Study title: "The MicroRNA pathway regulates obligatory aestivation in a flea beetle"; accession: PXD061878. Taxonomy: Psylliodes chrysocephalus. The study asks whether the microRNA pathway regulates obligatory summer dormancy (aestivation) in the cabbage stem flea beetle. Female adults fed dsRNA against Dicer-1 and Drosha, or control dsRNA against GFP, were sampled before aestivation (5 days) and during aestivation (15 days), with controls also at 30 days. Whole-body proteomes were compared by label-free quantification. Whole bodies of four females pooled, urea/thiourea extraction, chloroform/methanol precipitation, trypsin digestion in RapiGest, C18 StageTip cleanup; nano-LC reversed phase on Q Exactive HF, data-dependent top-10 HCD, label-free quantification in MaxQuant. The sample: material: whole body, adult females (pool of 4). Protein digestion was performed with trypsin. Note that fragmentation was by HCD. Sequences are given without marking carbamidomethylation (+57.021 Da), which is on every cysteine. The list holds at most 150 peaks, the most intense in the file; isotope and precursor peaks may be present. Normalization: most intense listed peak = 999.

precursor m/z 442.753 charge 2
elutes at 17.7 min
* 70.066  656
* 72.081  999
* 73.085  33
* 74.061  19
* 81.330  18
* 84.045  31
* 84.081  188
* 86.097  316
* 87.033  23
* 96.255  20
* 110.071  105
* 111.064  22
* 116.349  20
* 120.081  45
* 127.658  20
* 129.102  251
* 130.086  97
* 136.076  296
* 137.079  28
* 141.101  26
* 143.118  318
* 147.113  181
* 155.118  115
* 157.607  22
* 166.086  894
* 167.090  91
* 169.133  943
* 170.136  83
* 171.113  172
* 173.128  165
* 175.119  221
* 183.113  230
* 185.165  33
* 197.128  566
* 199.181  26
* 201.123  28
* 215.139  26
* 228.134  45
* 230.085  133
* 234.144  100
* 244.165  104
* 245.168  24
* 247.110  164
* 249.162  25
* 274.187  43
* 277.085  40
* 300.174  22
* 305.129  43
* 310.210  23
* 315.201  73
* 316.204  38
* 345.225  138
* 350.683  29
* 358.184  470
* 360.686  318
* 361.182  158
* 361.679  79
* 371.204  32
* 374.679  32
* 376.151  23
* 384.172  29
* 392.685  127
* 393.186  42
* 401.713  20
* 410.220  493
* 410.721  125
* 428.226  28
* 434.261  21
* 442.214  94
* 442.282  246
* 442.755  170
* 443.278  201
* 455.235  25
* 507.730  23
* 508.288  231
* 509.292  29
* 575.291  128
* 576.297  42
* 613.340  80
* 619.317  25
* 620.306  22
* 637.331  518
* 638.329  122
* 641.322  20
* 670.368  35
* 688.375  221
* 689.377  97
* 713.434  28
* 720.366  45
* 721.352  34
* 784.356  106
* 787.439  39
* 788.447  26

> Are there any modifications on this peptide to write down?
No, none to report.

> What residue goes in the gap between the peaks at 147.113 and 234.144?
The difference is 87.031, which corresponds to serine (S), residue mass 87.032.

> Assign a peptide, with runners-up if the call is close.
PVIFGHSK, probability 98%

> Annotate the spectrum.
147.113: y1; 234.144: y2; 371.204: y3; 428.226: y4; 575.291: y5; 688.375: y6; 787.439: y7; 197.128: b2; 310.210: b3; 129.102: y1-H2O; 130.086: y1-NH3; 410.220: y4-H2O; 670.368: y6-H2O; 169.133: a2; 442.755: precursor^2+; 70.066: Imm-P; 72.081: Imm-V; 84.081: Imm-K-NH3; 86.097: Imm-L/I; 110.071: Imm-H; 120.081: Imm-F; 73.085: Imm-V M+1; 170.136: a2 M+1; 576.297: y5 M+1; 689.377: y6 M+1; 788.447: y7 M+1

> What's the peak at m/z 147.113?
mz=147.113; ion=y1; description=the last residue (K), charge 1+

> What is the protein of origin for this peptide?
Glucosidase II subunit alpha (PSYICH_LOCUS11686, A0A9P0D693), residues 247 to 254.

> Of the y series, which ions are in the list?
y1, y2, y3, y4, y5, y6 and y7.

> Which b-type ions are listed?
b2 and b3.